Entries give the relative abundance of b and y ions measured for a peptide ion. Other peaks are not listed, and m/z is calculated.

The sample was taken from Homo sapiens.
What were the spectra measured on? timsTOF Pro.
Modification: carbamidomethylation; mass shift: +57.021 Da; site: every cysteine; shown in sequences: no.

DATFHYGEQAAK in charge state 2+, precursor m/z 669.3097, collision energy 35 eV
288.119	58	b3+
289.187	51	y3+
417.246	100	y4+
546.288	52	y5+
572.246	84	b5+
603.310	73	y6+
735.310	91	b6+
766.373	84	y7+
792.331	43	b7+
903.432	72	y8+
921.374	24	b8+
1049.432	50	b9+
1050.500	54	y9+
1120.469	50	b10+
1151.548	50	y10+
1191.506	40	b11+

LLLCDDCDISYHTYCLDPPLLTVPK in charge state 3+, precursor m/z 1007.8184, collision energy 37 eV
227.175	71	b2+
244.166	55	y2+
340.259	65	b3+
444.282	57	y4+
500.290	22	b4+
557.366	91	y5+
615.317	25	b5+
626.852	70	y11++
730.344	28	b6+
767.503	39	y7+
803.847	100	b13++
827.437	76	y14++
864.555	70	y8+
885.379	55	b14++
952.485	56	y16++
965.394	19	b15++
979.582	44	y9+
1005.402	26	b8+
1009.027	57	y17++
1021.936	52	b16++
1079.450	47	b17++
1092.666	20	y10+
1118.486	11	b9+
1146.556	23	y19++
1205.518	47	b10+
1261.583	64	y21++
1341.598	22	y22++
1368.581	86	b11+
1438.171	35	b24++

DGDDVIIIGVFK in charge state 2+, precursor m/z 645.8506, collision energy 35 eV
288.083	73	b3+
294.181	44	y2+
393.250	11	y3+
403.110	56	b4+
450.271	87	y4+
502.178	48	b5+
563.355	78	y5+
615.262	32	b6+
676.439	66	y6+
728.346	7	b7+
789.523	100	y7+
841.430	12	b8+
888.592	9	y8+
898.452	8	b9+
997.520	2	b10+
1003.619	21	y9+
1118.646	2	y10+

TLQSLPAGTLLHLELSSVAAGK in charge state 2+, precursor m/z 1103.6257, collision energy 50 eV
343.198	52	b3+
346.208	65	y4+
430.230	31	b4+
445.277	82	y5+
543.314	100	b5+
619.341	15	y7+
640.366	14	b6+
982.557	66	b10+
1095.641	49	b11+

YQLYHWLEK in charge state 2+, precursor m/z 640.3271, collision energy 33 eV
292.129	14	b2+
405.213	43	b3+
568.277	14	b4+
575.319	67	y4+
705.336	12	b5+
712.378	100	y5+
875.441	5	y6+
1116.584	28	y8+

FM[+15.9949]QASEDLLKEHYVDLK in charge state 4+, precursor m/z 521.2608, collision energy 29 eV
260.197	42	y2+
295.111	36	b2+
375.224	45	y3+
387.711	82	y6++
423.170	15	b3+
474.292	25	y4+
494.207	23	b4+
516.280	41	y8++
572.822	100	y9++
581.239	18	b5+
637.356	58	y5+
710.281	23	b6+
723.340	37	b12++
751.398	45	y12++
774.414	17	y6+
794.914	58	y13++
825.308	12	b7+
830.433	36	y14++
903.457	32	y7+
1031.552	14	y8+
1144.636	11	y9+

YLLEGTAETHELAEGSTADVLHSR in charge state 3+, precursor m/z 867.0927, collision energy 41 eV
262.151	15	y2+
277.155	100	b2+
306.185	27	y5++
390.239	34	b3+
399.210	27	y3+
399.217	18	y7++
449.741	17	y8++
493.257	19	y9++
512.294	34	y4+
519.281	48	b4+
521.767	25	y10++
586.289	27	y11++
611.362	50	y5+
621.807	34	y12++
622.793	21	b11++
677.350	18	b6+
678.349	50	y13++
714.854	20	b13++
726.389	41	y6+
748.388	19	b7+
779.375	14	b14++
797.426	54	y7+
807.886	18	b15++
811.400	20	y15++
861.924	16	y16++
898.474	18	y8+
926.445	40	y17++
961.964	38	y18++
978.478	19	b9+
985.506	10	y9+
994.958	27	b19++
1012.488	27	y19++
1040.998	47	y20++
1042.528	37	y10+
1044.492	15	b20++
1105.520	42	y21++
1162.062	70	y22++
1171.570	9	y11+
1218.604	4	y23++
1242.607	29	y12+
1244.579	4	b11+
1355.691	19	y13+
1357.663	16	b12+
1484.734	4	y14+
1557.743	4	b14+